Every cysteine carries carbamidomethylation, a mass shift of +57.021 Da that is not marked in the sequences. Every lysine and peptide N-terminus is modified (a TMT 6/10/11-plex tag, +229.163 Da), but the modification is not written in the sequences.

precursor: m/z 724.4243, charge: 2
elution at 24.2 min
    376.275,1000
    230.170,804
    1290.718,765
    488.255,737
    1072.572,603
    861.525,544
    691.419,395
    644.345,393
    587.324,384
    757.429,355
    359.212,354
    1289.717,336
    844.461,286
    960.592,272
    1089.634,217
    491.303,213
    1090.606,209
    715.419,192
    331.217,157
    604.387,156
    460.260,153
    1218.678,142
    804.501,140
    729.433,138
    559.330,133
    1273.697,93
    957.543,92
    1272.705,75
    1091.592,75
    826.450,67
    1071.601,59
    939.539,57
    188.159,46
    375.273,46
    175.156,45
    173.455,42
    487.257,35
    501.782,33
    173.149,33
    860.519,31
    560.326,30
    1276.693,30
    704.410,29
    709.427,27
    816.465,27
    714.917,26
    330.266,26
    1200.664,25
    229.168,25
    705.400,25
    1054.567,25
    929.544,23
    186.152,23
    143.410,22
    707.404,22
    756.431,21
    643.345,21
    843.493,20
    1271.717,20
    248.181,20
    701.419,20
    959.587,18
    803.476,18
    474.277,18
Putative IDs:
#1 EEVGLSLDK, 0.99
Modified residues: only the fixed ones
Molecular formula: C58[13C]8H112N12[15N]2O21
Theoretical neutral mass: 1446.8336 Da
Precursor mass error: +0.3 ppm
Matched intensity: 76%
Bonds covered: 8 of 8
Measured neutral mass: 1446.834 Da
Peak labels:
- 376.28: y1
- 491.30: y2
- 604.39: y3
- 691.42: y4
- 804.50: y5
- 861.53: y6
- 960.59: y7
- 1089.63: y8
- 359.21: b1
- 488.26: b2
- 587.32: b3
- 644.35: b4
- 757.43: b5
- 844.46: b6
- 957.54: b7
- 1072.57: b8
- 474.28: y2-17
- 826.45: b6-18
- 939.54: b7-18
- 1054.57: b8-18
- 331.22: a1
- 460.26: a2
- 559.33: a3
- 729.43: a5
- 816.47: a6
- 929.54: a7
- 715.42: prec-18^2+
- 230.17: cleaved tag

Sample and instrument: The sample derives from Arabidopsis thaliana. The sample: material: seedling. The digest was prepared with trypsin. These are HCD spectra acquired on Q Exactive.